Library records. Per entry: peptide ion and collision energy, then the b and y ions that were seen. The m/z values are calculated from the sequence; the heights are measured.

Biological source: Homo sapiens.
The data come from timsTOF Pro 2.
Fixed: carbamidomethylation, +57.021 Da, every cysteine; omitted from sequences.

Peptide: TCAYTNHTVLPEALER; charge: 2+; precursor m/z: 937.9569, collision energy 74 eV
262.086 ... 100.0% b2, 714.378 ... 83.1% y6, 827.462 ... 76.2% y7, 333.123 ... 70.8% b3, 848.336 ... 66.9% b7
488.283 ... 65.4% y4, 304.162 ... 58.4% y2, 417.246 ... 55.4% y3, 1164.637 ... 53.9% y10, 1027.578 ... 53.1% y9
926.531 ... 49.2% y8, 949.383 ... 49.2% b8, 597.234 ... 48.5% b5, 496.186 ... 46.9% b4, 1379.728 ... 46.1% y12
711.277 ... 45.4% b6, 617.325 ... 42.3% y5, 1048.452 ... 36.9% b9, 1278.680 ... 36.2% y11, 1161.536 ... 35.4% b10
1542.791 ... 31.5% y13, 1387.631 ... 18.5% b12, 1613.828 ... 17.7% y14, 1700.795 ... 6.9% b15

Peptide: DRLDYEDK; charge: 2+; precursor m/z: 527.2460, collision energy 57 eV
500.246 ... 100.0% b4, 391.182 ... 31.9% y3, 663.310 ... 30.8% b5, 907.379 ... 30.4% b7, 262.140 ... 27.1% y2
272.135 ... 25.3% b2, 385.219 ... 24.5% b3, 782.357 ... 20.5% y6, 554.246 ... 17.2% y4, 669.273 ... 15.4% y5
792.352 ... 13.2% b6

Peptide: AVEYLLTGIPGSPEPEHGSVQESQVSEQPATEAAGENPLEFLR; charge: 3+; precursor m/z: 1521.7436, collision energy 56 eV
576.303 ... 100.0% b5, 807.910 ... 98.8% y15^2, 1994.464 ... 98.8% y38^2, 1753.819 ... 82.7% y33^2, 1614.812 ... 81.5% y15
288.203 ... 79.0% y2, 175.119 ... 76.6% y1, 300.155 ... 76.6% b3, 1074.558 ... 74.1% y9, 1802.345 ... 67.9% y34^2
1937.922 ... 66.7% y37^2, 435.271 ... 65.4% y3, 1742.871 ... 65.4% y16, 774.451 ... 62.9% y6, 960.540 ... 60.5% b9
463.219 ... 59.3% b4, 1145.595 ... 58.0% y10, 1345.675 ... 58.0% y12, 1674.299 ... 58.0% b32^2, 888.494 ... 55.6% y7
1568.745 ... 54.3% y29^2, 689.387 ... 50.6% b6, 847.456 ... 50.6% b8, 1681.792 ... 50.6% y31^2, 1887.398 ... 48.1% y36^2
1216.632 ... 45.7% y11, 1871.913 ... 39.5% y17, 564.314 ... 38.3% y4, 1958.945 ... 37.0% y18, 1346.659 ... 28.4% b26^2
1523.736 ... 25.9% b29^2, 1517.759 ... 14.8% y14, 1446.722 ... 13.6% y13, 790.435 ... 11.1% b7

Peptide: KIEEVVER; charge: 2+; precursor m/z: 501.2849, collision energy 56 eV
760.384 ... 100.0% y6, 873.468 ... 74.5% y7, 631.341 ... 69.1% y5, 502.298 ... 51.7% y4, 175.119 ... 16.2% y1
403.230 ... 15.3% y3, 304.162 ... 11.0% y2, 698.408 ... 10.6% b6, 371.229 ... 9.1% b3

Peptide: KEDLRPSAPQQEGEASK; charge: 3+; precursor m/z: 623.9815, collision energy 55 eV
234.145 ... 100.0% y2, 749.386 ... 100.0% y14^2, 871.421 ... 88.3% y16^2, 614.794 ... 57.1% y12^2, 449.243 ... 55.9% b8^2
487.233 ... 48.7% y9^2, 413.725 ... 46.8% b7^2, 486.256 ... 44.8% b4, 973.458 ... 42.8% y9, 690.349 ... 42.2% b12^2
305.182 ... 39.6% y3, 561.799 ... 38.3% b10^2, 434.225 ... 37.0% y4, 806.900 ... 36.4% y15^2, 826.442 ... 36.4% b7
491.246 ... 34.4% y5, 862.416 ... 33.8% b16^2, 620.289 ... 33.1% y6, 748.347 ... 29.9% y7, 1228.580 ... 21.4% y12
642.357 ... 20.1% b5, 373.172 ... 19.5% b3, 1122.590 ... 19.5% b10, 897.479 ... 16.2% b8